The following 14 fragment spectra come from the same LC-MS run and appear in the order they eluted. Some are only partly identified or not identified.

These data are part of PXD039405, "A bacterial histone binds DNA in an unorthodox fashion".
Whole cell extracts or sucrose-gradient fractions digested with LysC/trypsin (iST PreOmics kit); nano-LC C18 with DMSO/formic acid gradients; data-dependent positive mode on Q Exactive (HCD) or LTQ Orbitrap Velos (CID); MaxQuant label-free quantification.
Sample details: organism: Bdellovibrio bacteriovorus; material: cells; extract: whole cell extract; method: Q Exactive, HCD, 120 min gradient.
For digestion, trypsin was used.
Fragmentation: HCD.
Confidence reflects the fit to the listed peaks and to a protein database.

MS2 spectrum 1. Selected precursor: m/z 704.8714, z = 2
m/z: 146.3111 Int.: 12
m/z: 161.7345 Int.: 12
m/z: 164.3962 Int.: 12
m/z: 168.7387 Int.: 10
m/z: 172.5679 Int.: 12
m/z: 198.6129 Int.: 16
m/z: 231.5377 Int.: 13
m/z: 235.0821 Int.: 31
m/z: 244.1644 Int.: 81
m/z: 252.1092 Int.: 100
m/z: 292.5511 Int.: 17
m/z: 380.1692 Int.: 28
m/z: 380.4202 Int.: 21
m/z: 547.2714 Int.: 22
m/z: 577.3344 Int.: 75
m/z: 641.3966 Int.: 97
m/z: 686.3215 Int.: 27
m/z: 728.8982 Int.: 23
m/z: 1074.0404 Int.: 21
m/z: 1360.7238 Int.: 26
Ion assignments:
244.1644 → y2 +PK
252.1092 → b2 +NH
380.1692 → b3 +Q
235.0821 → b2-NH3
Sequence: NHQVLQAM(ox)NLPK
Match confidence: 90%
Next best: none close

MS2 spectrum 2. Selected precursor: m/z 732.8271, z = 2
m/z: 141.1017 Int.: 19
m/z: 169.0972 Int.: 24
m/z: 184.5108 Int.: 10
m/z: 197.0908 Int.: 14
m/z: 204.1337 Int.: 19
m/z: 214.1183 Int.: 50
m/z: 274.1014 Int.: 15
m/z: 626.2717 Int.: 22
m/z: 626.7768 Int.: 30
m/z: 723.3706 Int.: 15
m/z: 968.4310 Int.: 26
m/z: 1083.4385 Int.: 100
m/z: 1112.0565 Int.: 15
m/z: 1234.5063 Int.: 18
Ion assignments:
204.1337 → y2 +GK
968.4310 → y9
1083.4385 → y10 +D
626.2717 → y12 2+ +PA
214.1183 → b2 +VN
1234.5063 → y12-NH3
197.0908 → b2-NH3
141.1017 → int(PA-CO)
169.0972 → int(PA)
274.1014 → int(DGT)
626.7768 → y12 2+ 13C
Sequence: VNPADGTMTNMEGK
Match confidence: 90%
Next best: none close

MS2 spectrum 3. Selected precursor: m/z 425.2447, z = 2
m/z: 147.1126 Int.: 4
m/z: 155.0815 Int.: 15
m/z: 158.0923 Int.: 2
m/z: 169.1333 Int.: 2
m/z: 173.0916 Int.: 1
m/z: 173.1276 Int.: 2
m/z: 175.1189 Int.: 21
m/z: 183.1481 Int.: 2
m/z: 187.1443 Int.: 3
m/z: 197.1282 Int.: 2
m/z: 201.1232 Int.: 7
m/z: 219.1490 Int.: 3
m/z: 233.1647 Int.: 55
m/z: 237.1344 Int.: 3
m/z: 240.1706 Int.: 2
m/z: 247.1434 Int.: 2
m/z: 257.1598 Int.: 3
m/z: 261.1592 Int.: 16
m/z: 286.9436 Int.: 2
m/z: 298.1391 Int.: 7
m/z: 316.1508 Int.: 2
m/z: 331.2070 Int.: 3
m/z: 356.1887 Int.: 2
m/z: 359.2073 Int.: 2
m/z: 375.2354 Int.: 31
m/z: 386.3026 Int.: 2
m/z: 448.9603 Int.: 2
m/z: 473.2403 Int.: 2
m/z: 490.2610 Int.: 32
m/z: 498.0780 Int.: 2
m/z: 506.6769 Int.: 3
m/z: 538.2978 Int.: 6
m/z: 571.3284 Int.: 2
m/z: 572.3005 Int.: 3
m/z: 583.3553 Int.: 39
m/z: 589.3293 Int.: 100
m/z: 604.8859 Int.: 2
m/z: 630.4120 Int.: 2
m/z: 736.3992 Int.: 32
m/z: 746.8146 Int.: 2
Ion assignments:
175.1189 → y1 +R
375.2354 → y3 +TV
490.2610 → y4 +D
589.3293 → y5 +V
736.3992 → y6 +F
261.1592 → b2 +LF
158.0923 → y1-NH3
257.1598 → y2-NH3
572.3005 → y5-NH3
233.1647 → a2
173.1276 → int(TV-CO)
201.1232 → int(TV)
219.1490 → int(FV-CO)
247.1434 → int(FV)
298.1391 → int(VDT-H2O)
316.1508 → int(VDT)
Sequence: LFVDTVR
Match confidence: 99%
Next best: none close

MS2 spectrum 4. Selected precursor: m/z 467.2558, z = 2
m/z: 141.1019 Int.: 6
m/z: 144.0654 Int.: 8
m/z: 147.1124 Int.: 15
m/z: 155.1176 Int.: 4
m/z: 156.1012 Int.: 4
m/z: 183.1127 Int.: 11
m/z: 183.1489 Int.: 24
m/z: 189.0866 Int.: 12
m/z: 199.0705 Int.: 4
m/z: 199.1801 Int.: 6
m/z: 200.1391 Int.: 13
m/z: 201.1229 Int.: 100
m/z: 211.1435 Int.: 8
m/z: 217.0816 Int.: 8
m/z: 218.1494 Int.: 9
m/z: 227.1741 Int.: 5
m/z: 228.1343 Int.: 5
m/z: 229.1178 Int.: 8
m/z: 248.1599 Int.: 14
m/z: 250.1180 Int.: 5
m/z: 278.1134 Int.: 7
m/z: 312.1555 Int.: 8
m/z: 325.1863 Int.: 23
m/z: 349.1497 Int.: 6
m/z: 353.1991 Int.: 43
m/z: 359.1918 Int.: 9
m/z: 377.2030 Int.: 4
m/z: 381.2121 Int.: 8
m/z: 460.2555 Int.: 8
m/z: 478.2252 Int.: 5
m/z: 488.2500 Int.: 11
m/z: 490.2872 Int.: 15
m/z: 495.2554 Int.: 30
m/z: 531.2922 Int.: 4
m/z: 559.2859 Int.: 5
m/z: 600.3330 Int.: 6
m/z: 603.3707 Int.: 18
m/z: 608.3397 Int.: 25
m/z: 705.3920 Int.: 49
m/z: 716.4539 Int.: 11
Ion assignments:
147.1124 → y1 +K
218.1494 → y2 +A
381.2121 → y3 +Y
495.2554 → y4 +N
608.3397 → y5 +I
705.3920 → y6 +P
353.1991 → y6 2+
229.1178 → b2 +DL
200.1391 → y2-H2O
478.2252 → y4-NH3
201.1229 → a2
183.1489 → int(LP-CO)
211.1435 → int(LP)
228.1343 → int(IN)
250.1180 → int(NY-CO)
278.1134 → int(NY)
325.1863 → int(PIN)
349.1497 → int(NYA)
488.2500 → int(PINY)
559.2859 → int(PINYA)
Sequence: DLPINYAK
Match confidence: 70%
Next best: DIPINYAK (25%)
Mass alone cannot separate the I and L versions.

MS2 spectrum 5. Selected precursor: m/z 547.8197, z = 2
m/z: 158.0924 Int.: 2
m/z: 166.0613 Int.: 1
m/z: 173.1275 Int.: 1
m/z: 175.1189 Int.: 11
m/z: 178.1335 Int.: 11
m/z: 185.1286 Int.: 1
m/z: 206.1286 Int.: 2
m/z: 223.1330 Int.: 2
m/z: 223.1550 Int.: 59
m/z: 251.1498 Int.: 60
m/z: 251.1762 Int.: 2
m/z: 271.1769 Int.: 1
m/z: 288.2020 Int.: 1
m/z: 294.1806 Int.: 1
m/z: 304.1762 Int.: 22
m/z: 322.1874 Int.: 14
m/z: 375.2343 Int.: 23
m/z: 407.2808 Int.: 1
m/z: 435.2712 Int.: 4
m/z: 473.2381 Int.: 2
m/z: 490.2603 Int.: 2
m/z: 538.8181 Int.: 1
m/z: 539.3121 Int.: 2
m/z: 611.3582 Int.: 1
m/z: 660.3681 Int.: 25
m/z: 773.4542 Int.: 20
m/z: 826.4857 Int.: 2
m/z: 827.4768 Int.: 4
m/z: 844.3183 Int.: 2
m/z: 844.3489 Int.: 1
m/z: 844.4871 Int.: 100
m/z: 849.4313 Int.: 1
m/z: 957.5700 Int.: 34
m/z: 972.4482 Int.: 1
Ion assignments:
175.1189 → y1 +R
288.2020 → y2 +L
375.2343 → y3 +S
490.2603 → y4 +D
660.3681 → y6 +GI
773.4542 → y7 +I
844.4871 → y8 +A
957.5700 → y9 +L
251.1498 → b2 +HL
322.1874 → b3 +A
435.2712 → b4 +I
158.0924 → y1-NH3
271.1769 → y2-NH3
473.2381 → y4-NH3
826.4857 → y8-H2O
304.1762 → b3-H2O
223.1550 → a2
538.8181 → prec-H2O 2+
185.1286 → int(LA)
Sequence: HLAIGIDSLR
Match confidence: 99%
Next best: none close

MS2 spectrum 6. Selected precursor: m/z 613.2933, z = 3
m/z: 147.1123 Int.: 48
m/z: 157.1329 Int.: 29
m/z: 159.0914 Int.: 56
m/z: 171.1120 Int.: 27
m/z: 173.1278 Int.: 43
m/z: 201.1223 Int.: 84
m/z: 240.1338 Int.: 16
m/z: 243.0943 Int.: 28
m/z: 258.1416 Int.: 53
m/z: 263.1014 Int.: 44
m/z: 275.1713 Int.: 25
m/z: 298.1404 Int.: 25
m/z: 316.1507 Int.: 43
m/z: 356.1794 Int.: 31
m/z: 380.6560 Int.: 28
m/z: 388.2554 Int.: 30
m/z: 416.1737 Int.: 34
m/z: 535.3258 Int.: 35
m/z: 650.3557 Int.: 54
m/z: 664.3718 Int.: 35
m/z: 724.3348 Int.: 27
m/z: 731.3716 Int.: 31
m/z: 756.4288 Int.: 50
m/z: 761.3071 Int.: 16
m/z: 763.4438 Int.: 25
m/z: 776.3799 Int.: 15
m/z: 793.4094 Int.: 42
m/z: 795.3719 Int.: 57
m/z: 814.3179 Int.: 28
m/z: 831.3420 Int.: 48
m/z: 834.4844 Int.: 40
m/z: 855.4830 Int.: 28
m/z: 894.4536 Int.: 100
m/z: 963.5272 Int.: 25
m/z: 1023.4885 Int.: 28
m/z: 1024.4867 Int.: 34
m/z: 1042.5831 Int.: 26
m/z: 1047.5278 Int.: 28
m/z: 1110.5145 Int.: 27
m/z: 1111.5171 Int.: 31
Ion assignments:
147.1123 → y1 +K
275.1713 → y2 +Q
388.2554 → y3 +L
535.3258 → y4 +F
664.3718 → y5 +E
793.4094 → y6 +E
894.4536 → y7 +T
831.3420 → b9
258.1416 → y2-NH3
776.3799 → y6-NH3
814.3179 → b9-NH3
1110.5145 → b12-CH4SO
1111.5171 → b12-CH4SO 13C
Sequence: AANNM(ox)GANAITEEFLQK
Match confidence: 45%
Next best: AANNM(ox)GANALTEEFLQK (45%)
Mass alone cannot separate the I and L versions.

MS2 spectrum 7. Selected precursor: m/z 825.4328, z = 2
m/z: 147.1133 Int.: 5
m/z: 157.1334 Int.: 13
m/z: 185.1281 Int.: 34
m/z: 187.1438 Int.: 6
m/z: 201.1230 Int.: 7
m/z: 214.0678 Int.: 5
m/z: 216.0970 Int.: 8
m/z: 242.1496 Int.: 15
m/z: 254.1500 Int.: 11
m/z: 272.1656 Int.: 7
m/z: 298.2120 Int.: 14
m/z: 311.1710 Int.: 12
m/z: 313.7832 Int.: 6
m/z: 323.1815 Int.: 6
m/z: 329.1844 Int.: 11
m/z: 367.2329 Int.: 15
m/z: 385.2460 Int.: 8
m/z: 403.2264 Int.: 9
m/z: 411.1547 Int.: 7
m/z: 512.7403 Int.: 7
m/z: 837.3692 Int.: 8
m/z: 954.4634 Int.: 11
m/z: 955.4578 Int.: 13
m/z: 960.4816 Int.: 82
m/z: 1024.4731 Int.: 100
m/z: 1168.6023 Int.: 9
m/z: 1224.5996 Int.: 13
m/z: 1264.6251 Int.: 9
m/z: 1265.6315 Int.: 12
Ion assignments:
147.1133 → y1 +K
403.2264 → y4 +GAQ
1024.4731 → y9
512.7403 → y9 2+
1224.5996 → y11 +SL
185.1281 → b2 +AL
298.2120 → b3 +L
329.1844 → y3-NH3
960.4816 → y9-CH4SO
157.1334 → a2
201.1230 → int(SL)
216.0970 → int(QS)
242.1496 → int(LQ)
Sequence: ALLQSLPFEM(ox)TGAQK
Match confidence: 90%
Next best: none close

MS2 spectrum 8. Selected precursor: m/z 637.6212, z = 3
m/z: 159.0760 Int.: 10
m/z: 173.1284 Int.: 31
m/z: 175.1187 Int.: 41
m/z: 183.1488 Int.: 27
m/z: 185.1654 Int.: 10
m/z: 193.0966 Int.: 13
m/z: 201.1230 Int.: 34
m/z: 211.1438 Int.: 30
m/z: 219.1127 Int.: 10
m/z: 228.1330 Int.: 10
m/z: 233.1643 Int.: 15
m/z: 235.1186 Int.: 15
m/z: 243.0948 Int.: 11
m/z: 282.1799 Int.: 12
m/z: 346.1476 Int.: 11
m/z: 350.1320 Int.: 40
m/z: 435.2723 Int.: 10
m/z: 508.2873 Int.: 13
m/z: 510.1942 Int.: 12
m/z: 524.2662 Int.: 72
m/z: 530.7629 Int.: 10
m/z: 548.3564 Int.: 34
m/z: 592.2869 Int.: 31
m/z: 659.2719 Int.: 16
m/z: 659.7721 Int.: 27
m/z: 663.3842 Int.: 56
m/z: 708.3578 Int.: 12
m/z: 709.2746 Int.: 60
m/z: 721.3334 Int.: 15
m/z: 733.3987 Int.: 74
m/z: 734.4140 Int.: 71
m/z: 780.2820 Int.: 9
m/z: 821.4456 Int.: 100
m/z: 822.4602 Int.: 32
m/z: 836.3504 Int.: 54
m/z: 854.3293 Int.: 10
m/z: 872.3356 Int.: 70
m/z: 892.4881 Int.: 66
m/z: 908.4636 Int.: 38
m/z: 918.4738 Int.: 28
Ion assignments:
175.1187 → y1 +R
435.2723 → y3 +FL
548.3564 → y4 +L
663.3842 → y5 +D
734.4140 → y6 +A
821.4456 → y7 +S
892.4881 → y8 +A
235.1186 → b2 +HP
709.2746 → b6
872.3356 → b7 +Y
510.1942 → b8 2+ +M(ox)
346.1476 → b3-H2O
854.3293 → b7-H2O
159.0760 → int(AS)
Sequence: HPETDEYM(ox)ASADLFLR
Match confidence: 90%
Next best: none close

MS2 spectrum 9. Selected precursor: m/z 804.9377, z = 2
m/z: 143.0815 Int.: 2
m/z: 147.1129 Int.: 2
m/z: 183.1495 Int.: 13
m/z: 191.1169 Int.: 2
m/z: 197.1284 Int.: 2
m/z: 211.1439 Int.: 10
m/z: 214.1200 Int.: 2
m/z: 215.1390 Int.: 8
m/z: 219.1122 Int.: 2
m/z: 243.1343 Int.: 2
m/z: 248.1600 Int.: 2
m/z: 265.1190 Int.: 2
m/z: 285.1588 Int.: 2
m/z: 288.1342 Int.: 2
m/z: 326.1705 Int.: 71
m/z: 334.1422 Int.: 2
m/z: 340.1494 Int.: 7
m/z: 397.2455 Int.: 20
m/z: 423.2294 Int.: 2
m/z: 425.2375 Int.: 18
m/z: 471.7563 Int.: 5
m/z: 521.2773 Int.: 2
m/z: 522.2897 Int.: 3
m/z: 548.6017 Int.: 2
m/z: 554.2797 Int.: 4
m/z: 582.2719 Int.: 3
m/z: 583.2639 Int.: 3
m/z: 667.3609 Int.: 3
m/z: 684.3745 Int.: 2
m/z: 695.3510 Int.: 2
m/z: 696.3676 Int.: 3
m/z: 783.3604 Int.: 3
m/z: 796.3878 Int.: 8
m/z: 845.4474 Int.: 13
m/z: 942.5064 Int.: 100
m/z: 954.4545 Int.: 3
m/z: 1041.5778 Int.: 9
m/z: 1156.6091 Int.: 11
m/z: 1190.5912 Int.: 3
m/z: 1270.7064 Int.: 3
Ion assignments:
147.1129 → y1 +K
248.1600 → y2 +T
521.2773 → y4 +C(cam)I
845.4474 → y7 +PQV
423.2294 → y7 2+
942.5064 → y8 +P
471.7563 → y8 2+
1041.5778 → y9 +V
1156.6091 → y10 +D
243.1343 → b2 +EI
667.3609 → b6
215.1390 → a2
183.1495 → int(IP-CO)
197.1284 → int(VP)
211.1439 → int(IP)
326.1705 → int(PLD)
425.2375 → int(PLDV)
522.2897 → int(PLDVP)
582.2719 → int(PPQVC(cam))
695.3510 → int(PPQVC(cam)I)
Sequence: EIPLDVPPQVC(cam)ITK
Match confidence: 99%
Next best: none close

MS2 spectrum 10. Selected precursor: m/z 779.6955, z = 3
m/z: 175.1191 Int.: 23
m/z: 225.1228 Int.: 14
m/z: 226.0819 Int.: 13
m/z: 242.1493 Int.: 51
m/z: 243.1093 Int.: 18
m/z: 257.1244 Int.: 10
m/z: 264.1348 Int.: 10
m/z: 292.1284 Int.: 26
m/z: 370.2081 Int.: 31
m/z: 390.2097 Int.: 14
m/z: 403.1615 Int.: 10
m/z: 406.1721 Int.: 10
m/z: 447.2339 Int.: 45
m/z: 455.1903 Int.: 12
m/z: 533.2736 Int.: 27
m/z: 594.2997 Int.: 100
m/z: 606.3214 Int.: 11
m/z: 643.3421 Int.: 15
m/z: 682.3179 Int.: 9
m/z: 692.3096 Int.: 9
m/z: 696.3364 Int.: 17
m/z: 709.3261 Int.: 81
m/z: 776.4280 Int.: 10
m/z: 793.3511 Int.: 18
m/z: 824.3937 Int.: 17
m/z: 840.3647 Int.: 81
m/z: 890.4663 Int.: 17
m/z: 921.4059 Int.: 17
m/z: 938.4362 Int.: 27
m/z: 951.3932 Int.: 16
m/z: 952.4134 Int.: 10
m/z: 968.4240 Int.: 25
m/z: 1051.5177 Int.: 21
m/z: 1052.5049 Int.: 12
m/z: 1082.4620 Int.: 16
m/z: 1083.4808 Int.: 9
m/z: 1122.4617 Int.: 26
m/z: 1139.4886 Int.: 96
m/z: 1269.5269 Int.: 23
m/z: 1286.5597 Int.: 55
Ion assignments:
175.1191 → y1 +R
390.2097 → y3 +SQ
447.2339 → y4 +G
594.2997 → y5 +F
709.3261 → y6 +D
840.3647 → y7 +M
968.4240 → y8 +Q
1082.4620 → y9 +N
1139.4886 → y10 +G
1286.5597 → y11 +F
242.1493 → b2 +IQ
370.2081 → b3 +Q
533.2736 → b4 +Y
696.3364 → b5 +Y
824.3937 → b6 +Q
938.4362 → b7 +N
1051.5177 → b8 +L
951.3932 → y8-NH3
1122.4617 → y10-NH3
1269.5269 → y11-NH3
225.1228 → b2-NH3
921.4059 → b7-NH3
243.1093 → int(QN)
257.1244 → int(QQ)
264.1348 → int(QY-CO)
292.1284 → int(QY)
406.1721 → int(YQN)
455.1903 → int(QYY)
Sequence: IQQYYQNLFGNQMDFGSQR
Match confidence: 99%
Next best: none close

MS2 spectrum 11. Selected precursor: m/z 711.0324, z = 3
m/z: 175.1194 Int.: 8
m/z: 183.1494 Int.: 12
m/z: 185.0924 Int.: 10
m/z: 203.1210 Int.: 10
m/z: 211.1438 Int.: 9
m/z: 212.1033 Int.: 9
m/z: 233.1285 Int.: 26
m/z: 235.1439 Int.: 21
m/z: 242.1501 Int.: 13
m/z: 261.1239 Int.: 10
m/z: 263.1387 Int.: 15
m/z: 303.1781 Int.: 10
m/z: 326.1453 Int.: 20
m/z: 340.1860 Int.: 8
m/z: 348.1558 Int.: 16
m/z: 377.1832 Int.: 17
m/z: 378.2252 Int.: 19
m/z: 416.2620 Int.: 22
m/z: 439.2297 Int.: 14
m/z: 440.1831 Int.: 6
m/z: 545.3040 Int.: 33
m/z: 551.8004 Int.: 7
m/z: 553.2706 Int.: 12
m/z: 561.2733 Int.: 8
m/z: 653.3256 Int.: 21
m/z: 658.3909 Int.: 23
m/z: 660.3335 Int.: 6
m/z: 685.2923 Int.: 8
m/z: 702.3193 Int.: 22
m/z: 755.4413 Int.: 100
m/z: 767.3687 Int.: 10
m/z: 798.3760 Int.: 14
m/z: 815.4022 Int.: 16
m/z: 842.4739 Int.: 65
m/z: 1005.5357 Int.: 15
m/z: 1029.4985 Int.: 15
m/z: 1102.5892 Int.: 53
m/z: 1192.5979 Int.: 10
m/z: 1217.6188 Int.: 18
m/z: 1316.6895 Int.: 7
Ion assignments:
175.1194 → y1 +R
303.1781 → y3 +AG
416.2620 → y4 +L
545.3040 → y5 +E
658.3909 → y6 +L
755.4413 → y7 +P
378.2252 → y7 2+
842.4739 → y8 +S
1005.5357 → y9 +Y
1102.5892 → y10 +P
551.8004 → y10 2+
1217.6188 → y11 +D
1316.6895 → y12 +V
263.1387 → b2 +YV
377.1832 → b3 +N
702.3193 → b6 +PNN
815.4022 → b7 +I
1029.4985 → b9 +VD
685.2923 → b6-NH3
798.3760 → b7-NH3
235.1439 → a2
183.1494 → int(PL-CO)
185.0924 → int(SP)
211.1438 → int(PL)
212.1033 → int(NP)
233.1285 → int(PY-CO)
242.1501 → int(LAG)
261.1239 → int(PY)
326.1453 → int(NPN)
340.1860 → int(PLE)
348.1558 → int(PYS)
439.2297 → int(PNNI)
653.3256 → int(PNNIVD)
Sequence: YVNPNNIVDPYSPLELAGR
Match confidence: 99%
Next best: none close

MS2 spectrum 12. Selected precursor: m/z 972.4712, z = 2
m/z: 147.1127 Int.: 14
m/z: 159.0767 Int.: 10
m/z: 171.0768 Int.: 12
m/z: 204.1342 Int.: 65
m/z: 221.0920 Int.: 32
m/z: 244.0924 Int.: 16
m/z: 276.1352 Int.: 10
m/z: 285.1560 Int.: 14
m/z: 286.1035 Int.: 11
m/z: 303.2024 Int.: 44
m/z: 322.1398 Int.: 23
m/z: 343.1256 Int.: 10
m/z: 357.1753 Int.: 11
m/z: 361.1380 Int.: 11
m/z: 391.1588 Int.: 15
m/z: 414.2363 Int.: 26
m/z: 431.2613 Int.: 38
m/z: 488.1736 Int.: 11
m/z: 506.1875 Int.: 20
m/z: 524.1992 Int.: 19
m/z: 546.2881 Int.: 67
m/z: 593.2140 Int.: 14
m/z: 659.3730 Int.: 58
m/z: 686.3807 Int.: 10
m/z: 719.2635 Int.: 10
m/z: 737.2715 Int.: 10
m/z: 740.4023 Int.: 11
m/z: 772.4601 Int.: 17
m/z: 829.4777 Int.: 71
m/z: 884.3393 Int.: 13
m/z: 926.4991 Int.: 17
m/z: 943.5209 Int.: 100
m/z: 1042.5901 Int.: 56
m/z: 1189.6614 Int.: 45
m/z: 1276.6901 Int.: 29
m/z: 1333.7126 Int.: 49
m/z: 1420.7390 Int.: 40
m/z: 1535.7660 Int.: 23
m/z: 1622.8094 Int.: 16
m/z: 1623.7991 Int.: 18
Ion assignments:
147.1127 → y1 +K
204.1342 → y2 +G
303.2024 → y3 +V
431.2613 → y4 +Q
546.2881 → y5 +D
659.3730 → y6 +L
772.4601 → y7 +L
829.4777 → y8 +G
943.5209 → y9 +N
1042.5901 → y10 +V
1189.6614 → y11 +F
1276.6901 → y12 +S
1333.7126 → y13 +G
1420.7390 → y14 +S
1535.7660 → y15 +D
1622.8094 → y16 +S
221.0920 → b2 +YG
322.1398 → b3 +T
524.1992 → b5 +SD
414.2363 → y4-NH3
926.4991 → y9-NH3
391.1588 → b4-H2O
506.1875 → b5-H2O
593.2140 → b6-H2O
737.2715 → b8-H2O
884.3393 → b9-H2O
159.0767 → int(GT)
244.0924 → int(DQ)
285.1560 → int(NGL)
357.1753 → int(LDQ)
361.1380 → int(GTSD)
1623.7991 → y16 13C
Sequence: YGTSDSGSFVNGLLDQVGK
Match confidence: 99%
Next best: none close

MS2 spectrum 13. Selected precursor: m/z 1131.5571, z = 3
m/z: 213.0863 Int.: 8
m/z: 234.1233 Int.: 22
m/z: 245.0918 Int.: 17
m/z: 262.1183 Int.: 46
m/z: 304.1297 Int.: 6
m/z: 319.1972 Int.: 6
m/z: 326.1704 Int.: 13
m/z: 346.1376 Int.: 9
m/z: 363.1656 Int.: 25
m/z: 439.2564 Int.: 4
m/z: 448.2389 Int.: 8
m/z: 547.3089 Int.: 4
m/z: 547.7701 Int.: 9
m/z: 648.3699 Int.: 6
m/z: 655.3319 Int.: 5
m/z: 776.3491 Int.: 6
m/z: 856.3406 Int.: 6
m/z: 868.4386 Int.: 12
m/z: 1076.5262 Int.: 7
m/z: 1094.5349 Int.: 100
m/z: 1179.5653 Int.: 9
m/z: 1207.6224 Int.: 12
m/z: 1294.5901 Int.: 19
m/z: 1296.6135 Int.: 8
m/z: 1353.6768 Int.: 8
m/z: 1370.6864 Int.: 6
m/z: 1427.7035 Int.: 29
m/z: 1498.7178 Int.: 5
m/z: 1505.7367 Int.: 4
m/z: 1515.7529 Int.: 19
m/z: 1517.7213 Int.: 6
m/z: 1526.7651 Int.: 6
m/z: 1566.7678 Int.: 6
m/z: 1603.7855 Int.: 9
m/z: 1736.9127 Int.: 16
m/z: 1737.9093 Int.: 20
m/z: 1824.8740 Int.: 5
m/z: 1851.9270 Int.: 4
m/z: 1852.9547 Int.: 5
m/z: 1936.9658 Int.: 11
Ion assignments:
319.1972 → y3 +TAK
448.2389 → y4 +E
547.3089 → y5 +V
868.4386 → y8 +GYT
1094.5349 → y10 +PE
547.7701 → y10 2+
1207.6224 → y11 +I
1370.6864 → y12 +Y
1427.7035 → y13 +G
1526.7651 → y14 +V
1736.9127 → y16 +PL
1851.9270 → y17 +D
1296.6135 → y24 2+
1515.7529 → y28 2+
262.1183 → b2 +NF
363.1656 → b3 +T
1076.5262 → y10-H2O
245.0918 → b2-NH3
346.1376 → b3-NH3
234.1233 → a2
213.0863 → int(PD)
326.1704 → int(PDL)
439.2564 → int(PDLL)
655.3319 → int(PDLLTD)
1737.9093 → y16 13C
Sequence: NFTPDLLTDQTSAHDPLVGYIPEGYTVETAK
Match confidence: 90%
Next best: none close

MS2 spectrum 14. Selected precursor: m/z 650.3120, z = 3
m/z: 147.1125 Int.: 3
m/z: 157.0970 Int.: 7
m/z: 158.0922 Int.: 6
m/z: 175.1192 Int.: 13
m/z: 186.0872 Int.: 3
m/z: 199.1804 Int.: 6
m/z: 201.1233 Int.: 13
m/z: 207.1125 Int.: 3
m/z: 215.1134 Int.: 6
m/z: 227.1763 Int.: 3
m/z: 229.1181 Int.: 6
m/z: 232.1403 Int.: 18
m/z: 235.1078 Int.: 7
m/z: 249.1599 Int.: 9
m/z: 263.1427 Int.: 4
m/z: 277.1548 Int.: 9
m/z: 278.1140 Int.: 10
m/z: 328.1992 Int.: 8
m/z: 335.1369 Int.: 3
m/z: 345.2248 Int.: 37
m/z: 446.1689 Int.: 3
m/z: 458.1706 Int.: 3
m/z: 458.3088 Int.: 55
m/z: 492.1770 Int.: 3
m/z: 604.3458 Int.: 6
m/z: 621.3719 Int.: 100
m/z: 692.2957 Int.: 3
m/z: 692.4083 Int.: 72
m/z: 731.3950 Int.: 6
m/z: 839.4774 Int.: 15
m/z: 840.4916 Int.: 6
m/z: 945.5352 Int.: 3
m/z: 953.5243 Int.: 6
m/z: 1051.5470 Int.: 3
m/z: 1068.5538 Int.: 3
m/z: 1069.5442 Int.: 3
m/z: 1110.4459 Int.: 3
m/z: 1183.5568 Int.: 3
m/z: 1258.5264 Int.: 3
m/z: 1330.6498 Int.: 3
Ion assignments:
175.1192 → y1 +R
232.1403 → y2 +G
345.2248 → y3 +L
458.3088 → y4 +L
621.3719 → y5 +Y
692.4083 → y6 +A
839.4774 → y7 +F
953.5243 → y8 +N
1068.5538 → y9 +D
1330.6498 → y11 +FD
157.0970 → b2 +GV
1110.4459 → b10
158.0922 → y1-NH3
215.1134 → y2-NH3
328.1992 → y3-NH3
604.3458 → y5-NH3
186.0872 → int(GQ)
199.1804 → int(LL-CO)
207.1125 → int(AY-CO)
227.1763 → int(LL)
235.1078 → int(AY)
249.1599 → int(YL-CO)
277.1548 → int(YL)
278.1140 → int(YN)
335.1369 → int(YNG)
Sequence: GVYNGQFDDNFAYLLGR
Match confidence: 99%
Next best: none close